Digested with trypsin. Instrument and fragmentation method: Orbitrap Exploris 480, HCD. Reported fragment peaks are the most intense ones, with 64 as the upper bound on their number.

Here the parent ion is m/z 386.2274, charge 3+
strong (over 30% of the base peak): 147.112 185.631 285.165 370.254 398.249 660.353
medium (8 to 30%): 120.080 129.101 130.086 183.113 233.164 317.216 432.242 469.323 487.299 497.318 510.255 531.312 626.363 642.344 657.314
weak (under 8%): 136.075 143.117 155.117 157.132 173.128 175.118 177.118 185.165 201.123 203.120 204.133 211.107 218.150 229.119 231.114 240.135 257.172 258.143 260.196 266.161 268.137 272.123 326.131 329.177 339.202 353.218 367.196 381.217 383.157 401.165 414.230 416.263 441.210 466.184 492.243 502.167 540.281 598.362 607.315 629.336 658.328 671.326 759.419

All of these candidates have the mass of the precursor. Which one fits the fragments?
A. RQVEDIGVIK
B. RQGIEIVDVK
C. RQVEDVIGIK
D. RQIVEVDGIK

D, namely RQIVEVDGIK.

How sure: secure
Labelled peaks: 129.10: y1-18 | 130.09: y1-17 | 147.11: y1 | 201.12: internal VE-28 | 211.11: internal VE-18 | 229.12: internal VE | 257.17: a2 | 260.20: y2 | 266.16: y5^2 | 268.14: b2-17 | 272.12: internal VDG | 285.17: b2 | 317.22: y3 | 370.25: a3 | 398.25: b3 | 401.17: internal EVDG | 414.23: y4-18 | 432.24: y4 | 469.32: a4 | 497.32: b4 | 531.31: y5 | 598.36: a5 | 626.36: b5 | 642.34: y6-18 | 660.35: y6 | 759.42: y7